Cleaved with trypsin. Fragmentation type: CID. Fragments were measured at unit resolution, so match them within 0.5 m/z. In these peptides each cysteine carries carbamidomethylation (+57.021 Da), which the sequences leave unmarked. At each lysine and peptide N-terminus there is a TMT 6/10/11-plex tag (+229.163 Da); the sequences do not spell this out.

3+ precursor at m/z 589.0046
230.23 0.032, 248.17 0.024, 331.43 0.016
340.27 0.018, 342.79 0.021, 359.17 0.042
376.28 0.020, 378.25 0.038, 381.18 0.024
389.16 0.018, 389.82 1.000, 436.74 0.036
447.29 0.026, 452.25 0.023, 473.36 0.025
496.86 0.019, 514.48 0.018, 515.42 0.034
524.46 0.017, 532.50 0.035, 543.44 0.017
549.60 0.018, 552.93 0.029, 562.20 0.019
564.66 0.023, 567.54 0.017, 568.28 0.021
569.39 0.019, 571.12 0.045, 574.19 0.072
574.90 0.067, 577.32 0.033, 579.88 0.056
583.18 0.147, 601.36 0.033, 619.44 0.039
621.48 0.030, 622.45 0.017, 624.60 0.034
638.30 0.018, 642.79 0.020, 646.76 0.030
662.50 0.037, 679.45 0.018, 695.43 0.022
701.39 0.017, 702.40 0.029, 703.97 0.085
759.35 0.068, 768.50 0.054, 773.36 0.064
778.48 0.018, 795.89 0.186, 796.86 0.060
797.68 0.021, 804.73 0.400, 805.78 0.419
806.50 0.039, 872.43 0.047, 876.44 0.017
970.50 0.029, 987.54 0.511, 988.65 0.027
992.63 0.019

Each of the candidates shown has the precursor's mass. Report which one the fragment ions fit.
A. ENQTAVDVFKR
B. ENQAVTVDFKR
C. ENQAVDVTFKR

A; ENQTAVDVFKR. b and y ions matched in the spectrum: 19 for A, 12 for B and 10 for C.

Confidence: high
Peaks accounted for: y(4)(2+) 389.82, b(7) 987.54, b(10)(2+) 795.89, y(10)(2+) 703.97, b(5) 773.36, b(6) 872.43, b(1) 359.17, b(6)(2+) 436.74, b(3) 601.36, y(9)(2+) 646.76, b(4) 702.40, b(7)+i 988.65, y(5)(2+) 447.29, b(2) 473.36, y(6) 992.63